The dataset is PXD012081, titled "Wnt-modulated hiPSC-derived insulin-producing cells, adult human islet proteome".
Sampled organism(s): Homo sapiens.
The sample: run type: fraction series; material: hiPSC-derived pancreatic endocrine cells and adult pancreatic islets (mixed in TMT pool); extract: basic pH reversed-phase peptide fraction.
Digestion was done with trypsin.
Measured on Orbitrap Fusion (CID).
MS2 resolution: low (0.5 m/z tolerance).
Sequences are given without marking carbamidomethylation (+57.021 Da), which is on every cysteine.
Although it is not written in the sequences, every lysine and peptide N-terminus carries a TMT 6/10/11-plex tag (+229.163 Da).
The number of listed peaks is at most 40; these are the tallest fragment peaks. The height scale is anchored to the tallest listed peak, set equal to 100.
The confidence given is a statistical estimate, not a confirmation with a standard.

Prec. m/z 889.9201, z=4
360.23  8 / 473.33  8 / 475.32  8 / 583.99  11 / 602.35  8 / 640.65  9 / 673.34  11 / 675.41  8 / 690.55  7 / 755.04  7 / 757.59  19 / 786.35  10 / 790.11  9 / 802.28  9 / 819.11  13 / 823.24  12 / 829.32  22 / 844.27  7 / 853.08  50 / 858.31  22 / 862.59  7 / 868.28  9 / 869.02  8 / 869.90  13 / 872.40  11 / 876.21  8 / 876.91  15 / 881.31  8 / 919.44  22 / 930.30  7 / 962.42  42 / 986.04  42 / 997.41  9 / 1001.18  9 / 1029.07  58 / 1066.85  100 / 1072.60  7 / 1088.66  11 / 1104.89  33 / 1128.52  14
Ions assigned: 1066.85 is b25+++ | 1029.07 is b24+++ | 853.08 is b19+++ | 962.42 is b12++ or b22+++ | 986.04 is b23+++ | 1104.89 is b26+++ | 919.44 is b21+++ | 829.32 is b18+++ | 1128.52 is b27+++ | 673.34 is y6+ | 802.28 is y7+ | 473.33 is y4+ | 602.35 is y5+ | 360.23 is y3+ | 1072.60 is y10+ | 930.30 is y8+
Shortlist:
1. RKQDDADQDMMMAGM[+15.9949]ASQAAQEAEINAR	70%
2. RKQDDADQDMMM[+15.9949]AGMASQAAQEAEINAR	5%
3. RKQDDADQDMM[+15.9949]MAGMASQAAQEAEINAR	5%
4. RKQDDADQDM[+15.9949]MMAGMASQAAQEAEINAR	5%
The doubt is over which residue is modified.
Taxon: Homo sapiens
Precursor neutral mass: 3555.651 Da